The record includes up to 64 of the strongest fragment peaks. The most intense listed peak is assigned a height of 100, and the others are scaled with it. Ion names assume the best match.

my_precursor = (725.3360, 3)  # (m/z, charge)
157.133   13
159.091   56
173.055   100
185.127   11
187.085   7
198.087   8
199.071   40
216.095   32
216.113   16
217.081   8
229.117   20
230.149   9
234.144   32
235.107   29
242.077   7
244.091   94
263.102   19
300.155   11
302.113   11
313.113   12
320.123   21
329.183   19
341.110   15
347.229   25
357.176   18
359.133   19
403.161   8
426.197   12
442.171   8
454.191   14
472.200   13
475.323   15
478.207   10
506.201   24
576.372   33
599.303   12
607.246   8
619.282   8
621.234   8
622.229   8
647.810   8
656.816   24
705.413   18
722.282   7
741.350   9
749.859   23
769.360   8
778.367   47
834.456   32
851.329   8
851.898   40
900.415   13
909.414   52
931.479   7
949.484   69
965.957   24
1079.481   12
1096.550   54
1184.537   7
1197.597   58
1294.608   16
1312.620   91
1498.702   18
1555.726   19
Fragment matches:
ion	m/z
b2	173.06
b3	244.09
y11	1312.62
y8	949.48
y10	1197.60
immonium W	159.09
y9	1096.55
y15^2+	909.41
y13^2+	778.37
internal-DT-18	199.07
y14^2+	851.90
y5	576.37
y2	234.14
a3	216.10
y7	834.46
internal-DF-28	235.11
y3	347.23
internal-DFGW	506.20
y11^2+	656.82
y16^2+	965.96
y12^2+	749.86
internal-DFG	320.12
internal-LD	229.12
a4	329.18
internal-DF	263.10
y13	1555.73
internal-GWD	359.13
b4	357.18
y12	1498.70
y6	705.41
y11-18	1294.61
y4	475.32
b5-18	454.19
internal-AL-28	157.13
y15-18^2+	900.42
b5	472.20
y10^2+	599.30
internal-ALD	300.16
internal-WD	302.11
internal-AL	185.13
internal-TK	230.15
y13-18^2+	769.36
y11-18^2+	647.81
internal-DT	217.08
internal-WDT	403.16
y8-18	931.48
Top hit: N[+0.9840]GALDFGWDTFDEETKLSK (confidence 95%)
Modified residues: deamidation on N1; Chemical formula: C97H140N22O35; Calculated monoisotopic mass: 2172.9851 Da; Error: +0.5 ppm; Intensity explained: 89%; Bonds covered: 16 of 18; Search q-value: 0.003; Residues whose order the peaks leave open: N1-G2, S18-K19

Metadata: Seawater sequentially filtered (10, 3, 0.2 µm); 0.2 µm filter proteins extracted, TCA precipitated, SDS-PAGE separated into 20 gel slices, in-gel trypsin digestion; label-free LC-MS/MS on Q Exactive. Experimental condition: organism: bacterioplankton community (unclassified bacteria); material: seawater, 0.2-3 µm filter fraction (free-living bacteria); setting: coastal North Sea, 1 m depth, spring phytoplankton bloom; time: sampling day 7; time of day: 9 pm (late); fraction: gel slice 19. The proteins were cleaved with trypsin. Instrument: Q Exactive (fragmentation by HCD).